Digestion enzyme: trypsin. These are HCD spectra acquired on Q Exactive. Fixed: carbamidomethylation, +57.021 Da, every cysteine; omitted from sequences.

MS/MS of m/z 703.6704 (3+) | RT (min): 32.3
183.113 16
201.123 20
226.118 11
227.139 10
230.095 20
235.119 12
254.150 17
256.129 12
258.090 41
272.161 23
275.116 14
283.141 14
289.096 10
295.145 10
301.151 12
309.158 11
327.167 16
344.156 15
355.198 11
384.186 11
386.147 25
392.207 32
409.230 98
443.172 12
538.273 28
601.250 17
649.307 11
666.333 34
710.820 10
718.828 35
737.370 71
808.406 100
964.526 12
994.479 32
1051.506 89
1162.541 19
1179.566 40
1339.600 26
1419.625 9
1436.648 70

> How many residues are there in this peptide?
20 residues long.

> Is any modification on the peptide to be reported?
None to report.

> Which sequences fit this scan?
TAVTAAGTPCQGWAAQEPHR 0.95

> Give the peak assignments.
int VT-H2O (183.11) | int VT (201.12) | int PC-CO (230.10) | int PH (235.12) | b3-H2O (254.15) | int GTP (256.13) | int PC (258.09) | b3 (272.16) | int CQ (289.10) | int TAAG (301.15) | int AGTP (327.17) | b4-H2O (355.20) | int PCQ (386.15) | y3-NH3 (392.21) | y3 (409.23) | int PCQG (443.17) | y4 (538.27) | y5-NH3 (649.31) | y5 (666.33) | y12^2+ (718.83) | y6 (737.37) | y7 (808.41) | y8 (994.48) | y9 (1051.51) | y10-NH3 (1162.54) | y10 (1179.57) | y11 (1339.60) | y12-NH3 (1419.63) | y12 (1436.65)

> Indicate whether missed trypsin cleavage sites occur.
Count: 0.